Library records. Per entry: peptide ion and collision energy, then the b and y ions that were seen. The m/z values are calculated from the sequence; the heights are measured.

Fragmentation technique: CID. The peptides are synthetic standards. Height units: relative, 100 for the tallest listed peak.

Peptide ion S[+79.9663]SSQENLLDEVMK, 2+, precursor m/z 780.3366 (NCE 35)
255.038 : 2% = b2;
278.153 : 25% = y2;
377.222 : 25% = y3;
424.233 : 2% = y7^2+;
470.128 : 4% = b4;
481.255 : 3% = y8^2+;
506.264 : 48% = y4;
599.171 : 18% = b5;
609.805 : 32% = y10^2+;
621.291 : 100% = y5;
653.321 : 56% = y11^2+;
713.214 : 37% = b6;
734.375 : 85% = y6;
826.298 : 10% = b7;
847.459 : 34% = y7;
939.382 : 12% = b8;
961.502 : 47% = y8;
1054.409 : 14% = b9;
1090.545 : 31% = y9;
1183.451 : 5% = b10;
1218.604 : 8% = y10;
1282.520 : 7% = b11;
1305.635 : 11% = y11;
1413.560 : 10% = b12

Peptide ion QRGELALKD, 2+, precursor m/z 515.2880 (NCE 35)
262.140 : 19% = y2;
285.167 : 1% = b2;
328.180 : 1% = b6^2+;
375.224 : 9% = y3;
384.722 : 2% = b7^2+;
446.261 : 4% = y4;
448.769 : 24% = b8^2+;
451.259 : 4% = y8^2+;
471.231 : 8% = b4;
559.345 : 5% = y5;
584.315 : 7% = b5;
655.352 : 28% = b6;
745.409 : 2% = y7;
768.436 : 100% = b7;
896.531 : 1% = b8

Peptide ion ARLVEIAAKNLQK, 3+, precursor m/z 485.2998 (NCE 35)
147.113 : 6% = y1;
171.118 : 4% = b3^2+;
220.653 : 2% = b4^2+;
228.146 : 4% = b2;
275.171 : 3% = y2;
285.174 : 5% = b5^2+;
315.700 : 8% = y5^2+;
341.230 : 10% = b3;
351.219 : 15% = y6^2+;
377.235 : 7% = b7^2+;
386.737 : 30% = y7^2+;
388.255 : 6% = y3;
412.753 : 9% = b8^2+;
440.298 : 25% = b4;
443.279 : 70% = y8^2+;
476.801 : 23% = b9^2+;
502.298 : 21% = y4;
507.801 : 6% = y9^2+;
533.822 : 11% = b10^2+;
557.335 : 10% = y10^2+;
569.341 : 100% = b5;
590.364 : 15% = b11^2+;
613.877 : 31% = y11^2+;
630.393 : 19% = y5;
654.393 : 29% = b12^2+;
682.425 : 45% = b6;
691.928 : 2% = y12^2+;
701.430 : 33% = y6;
753.462 : 20% = b7;
772.468 : 25% = y7;
824.499 : 26% = b8;
885.552 : 2% = y8;
952.594 : 2% = b9